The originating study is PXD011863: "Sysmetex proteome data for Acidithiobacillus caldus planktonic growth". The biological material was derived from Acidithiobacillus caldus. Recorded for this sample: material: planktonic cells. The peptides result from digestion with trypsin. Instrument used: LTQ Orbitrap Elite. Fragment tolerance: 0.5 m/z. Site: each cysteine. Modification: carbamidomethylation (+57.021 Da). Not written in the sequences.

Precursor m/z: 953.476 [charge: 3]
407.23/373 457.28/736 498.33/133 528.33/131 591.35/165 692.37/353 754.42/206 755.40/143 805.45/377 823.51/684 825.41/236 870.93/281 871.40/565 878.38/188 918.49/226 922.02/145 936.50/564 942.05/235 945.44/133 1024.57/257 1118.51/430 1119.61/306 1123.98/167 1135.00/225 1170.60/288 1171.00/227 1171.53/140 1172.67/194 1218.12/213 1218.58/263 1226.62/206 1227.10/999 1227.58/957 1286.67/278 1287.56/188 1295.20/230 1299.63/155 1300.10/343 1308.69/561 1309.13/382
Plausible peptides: {"FINLQTHYTPAGQTDFAQAYALYPK": 0.90}
Modifications: none | Chemical formula: C134H192N32O38 | Monoisotopic mass: 2857.4075 Da | Share of listed intensity explained: 32% | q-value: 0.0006 | Order not fixed by the main ion series: F1-I2, N3-T9, P10-F16, A17-Q18, A21-L22, Y23-K25
Labelled peaks: 407.23 = y3, 591.35 = y5, 754.42 = y6, 825.41 = y7, 871.40 = y16++, 936.50 = y8-NH3, 1024.57 = y9, 1118.51 = b9, 1119.61 = b9 iso1, 1135.00 = b20++, 1226.62 = b22++, 1286.67 = y11 or b11, 1300.10 = y23++